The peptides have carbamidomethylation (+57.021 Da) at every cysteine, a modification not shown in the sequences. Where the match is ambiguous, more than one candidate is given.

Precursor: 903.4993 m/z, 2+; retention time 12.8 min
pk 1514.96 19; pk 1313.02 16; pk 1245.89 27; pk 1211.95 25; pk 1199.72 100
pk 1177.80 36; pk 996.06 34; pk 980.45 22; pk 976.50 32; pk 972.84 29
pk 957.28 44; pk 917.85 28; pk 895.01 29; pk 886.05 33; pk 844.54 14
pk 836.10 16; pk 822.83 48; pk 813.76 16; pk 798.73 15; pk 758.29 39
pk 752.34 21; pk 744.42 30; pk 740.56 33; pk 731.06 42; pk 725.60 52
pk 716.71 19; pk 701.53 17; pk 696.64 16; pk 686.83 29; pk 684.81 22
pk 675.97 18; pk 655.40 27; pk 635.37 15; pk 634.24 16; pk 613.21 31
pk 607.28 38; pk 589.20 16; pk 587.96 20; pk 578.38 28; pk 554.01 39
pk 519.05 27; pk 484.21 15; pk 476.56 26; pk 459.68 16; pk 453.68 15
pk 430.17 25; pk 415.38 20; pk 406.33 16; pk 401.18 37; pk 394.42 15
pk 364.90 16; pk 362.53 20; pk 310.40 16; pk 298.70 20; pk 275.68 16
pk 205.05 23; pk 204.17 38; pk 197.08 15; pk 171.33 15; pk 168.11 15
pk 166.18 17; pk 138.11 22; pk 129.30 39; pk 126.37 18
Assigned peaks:
mz,ion
634.24,y6
1199.72,y11
725.60,y13^2
607.28,b5
744.42,b6
Proposed sequence: KLDHLHVEVTASNSKK (0.99)
Backbone bonds with an ion: 4 of 15
Species: Homo sapiens

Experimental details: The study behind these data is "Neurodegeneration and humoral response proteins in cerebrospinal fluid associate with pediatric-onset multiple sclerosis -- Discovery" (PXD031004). organism=Homo sapiens. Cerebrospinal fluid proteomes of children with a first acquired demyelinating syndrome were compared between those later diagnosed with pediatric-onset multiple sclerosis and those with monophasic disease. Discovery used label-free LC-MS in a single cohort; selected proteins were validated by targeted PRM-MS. Sample details: material: cerebrospinal fluid; time: first demyelinating attack. For digestion, trypsin was used. Spectrometer: Orbitrap Fusion. Fragments were measured at unit resolution, so match them within 0.5 m/z.